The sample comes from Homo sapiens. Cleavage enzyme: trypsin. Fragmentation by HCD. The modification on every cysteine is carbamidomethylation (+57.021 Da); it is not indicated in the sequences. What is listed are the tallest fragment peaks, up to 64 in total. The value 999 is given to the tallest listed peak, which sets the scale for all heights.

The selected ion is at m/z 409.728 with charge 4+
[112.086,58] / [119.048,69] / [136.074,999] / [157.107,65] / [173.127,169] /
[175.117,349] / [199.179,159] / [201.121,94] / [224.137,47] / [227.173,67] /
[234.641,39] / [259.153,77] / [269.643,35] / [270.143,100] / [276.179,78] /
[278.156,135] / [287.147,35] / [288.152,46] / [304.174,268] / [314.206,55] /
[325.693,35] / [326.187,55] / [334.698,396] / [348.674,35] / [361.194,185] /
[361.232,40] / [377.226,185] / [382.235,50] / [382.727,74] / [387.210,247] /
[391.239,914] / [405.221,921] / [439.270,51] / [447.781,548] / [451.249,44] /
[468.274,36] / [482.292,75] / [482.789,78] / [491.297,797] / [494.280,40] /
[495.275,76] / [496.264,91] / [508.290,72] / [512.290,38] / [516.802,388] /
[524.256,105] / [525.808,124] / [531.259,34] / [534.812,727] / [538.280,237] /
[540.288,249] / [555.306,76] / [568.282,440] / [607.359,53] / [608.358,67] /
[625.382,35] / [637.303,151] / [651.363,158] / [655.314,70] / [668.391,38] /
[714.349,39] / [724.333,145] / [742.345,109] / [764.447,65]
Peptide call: RFTYSSLLLSHRR
Certainty: 0.99
Calculated monoisotopic mass: 1634.9005 Da; Matched intensity: 88%; Backbone bonds with an ion: 10 of 12; Protein match: Zinc finger protein 785 (ZNF785, A8K8V0); Location: 320-332; Organism: Homo sapiens; Observed mass: 1634.883 Da
Ion assignments: 175.117 [y1], 468.274 [y3], 234.641 [y3^2], 555.306 [y4], 278.156 [y4^2], 668.391 [y5], 334.698 [y5^2], 391.239 [y6^2], 447.781 [y7^2], 491.297 [y8^2], 534.812 [y9^2], 304.174 [b2], 405.221 [b3], 568.282 [b4], 655.314 [b5], 742.345 [b6], 157.107 [y1-18], 451.249 [y3-17], 538.280 [y4-17], 269.643 [y4-17^2], 651.363 [y5-17], 325.693 [y5-18^2], 326.187 [y5-17^2], 764.447 [y6-17], 382.235 [y6-18^2], 382.727 [y6-17^2], 439.270 [y7-17^2], 482.292 [y8-18^2], 525.808 [y9-18^2], 287.147 [b2-17], 387.210 [b3-18], 637.303 [b5-18], 724.333 [b6-18], 276.179 [a2], 377.226 [a3], 540.288 [a4], 714.349 [a6], 173.127 [int SL-28], 199.179 [int LL-28], 201.121 [int SL], 227.173 [int LL], 270.143 [int SSL-18], 288.152 [int SSL], 314.206 [int SLL], 494.280 [int LSHR], 112.086 [immonium R-17], 136.074 [immonium Y], 482.789 [y8-18^2+i]